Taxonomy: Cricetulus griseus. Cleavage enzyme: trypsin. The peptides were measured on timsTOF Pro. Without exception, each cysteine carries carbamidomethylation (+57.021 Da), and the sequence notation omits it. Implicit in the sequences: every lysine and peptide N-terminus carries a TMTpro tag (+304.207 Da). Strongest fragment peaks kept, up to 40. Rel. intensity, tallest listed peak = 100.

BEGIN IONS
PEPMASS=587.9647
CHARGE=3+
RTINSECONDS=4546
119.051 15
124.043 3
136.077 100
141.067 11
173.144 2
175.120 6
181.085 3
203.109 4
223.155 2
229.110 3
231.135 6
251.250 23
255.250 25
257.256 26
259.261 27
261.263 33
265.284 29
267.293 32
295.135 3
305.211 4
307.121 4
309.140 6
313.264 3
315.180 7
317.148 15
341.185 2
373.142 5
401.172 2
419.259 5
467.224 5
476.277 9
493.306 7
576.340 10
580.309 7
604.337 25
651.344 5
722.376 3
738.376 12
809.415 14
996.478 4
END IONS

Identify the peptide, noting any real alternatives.
NGQYGEASALYER
Reliability: very strong, 99%

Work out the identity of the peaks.
136.077 [imm. Y]; 175.120 [y1]; 419.259 [b1]; 467.224 [y3]; 476.277 [b2]; 576.340 [a3]; 580.309 [y4]; 604.337 [b3]; 651.344 [y5]; 738.376 [y6]; 809.415 [y7]